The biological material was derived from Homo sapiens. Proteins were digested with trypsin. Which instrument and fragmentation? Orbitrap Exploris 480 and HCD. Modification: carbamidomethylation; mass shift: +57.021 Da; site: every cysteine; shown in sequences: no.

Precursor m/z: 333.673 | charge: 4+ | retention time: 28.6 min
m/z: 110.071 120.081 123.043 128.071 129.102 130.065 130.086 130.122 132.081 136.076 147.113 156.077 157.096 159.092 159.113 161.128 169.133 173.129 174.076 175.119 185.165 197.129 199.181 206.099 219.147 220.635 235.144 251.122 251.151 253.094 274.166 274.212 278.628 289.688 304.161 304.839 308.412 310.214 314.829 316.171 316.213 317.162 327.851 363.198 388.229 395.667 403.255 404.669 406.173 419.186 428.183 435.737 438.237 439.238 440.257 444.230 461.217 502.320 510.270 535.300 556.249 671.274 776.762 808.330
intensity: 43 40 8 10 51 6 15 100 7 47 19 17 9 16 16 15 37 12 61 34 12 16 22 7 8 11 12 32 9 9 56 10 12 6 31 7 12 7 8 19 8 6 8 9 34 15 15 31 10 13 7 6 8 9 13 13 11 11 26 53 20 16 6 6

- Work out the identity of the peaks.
  110.071 = imm(H), 175.119 = y1, 278.628 = y4++, 304.161 = y2, 308.412 = y10++++, 395.667 = y6-H2O++, 404.669 = y6++, 419.186 = y3, 461.217 = y7++, 556.249 = y4, 671.274 = y5, 808.330 = y6

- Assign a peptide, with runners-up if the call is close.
  TPVLLHDHDER - near certain, 99%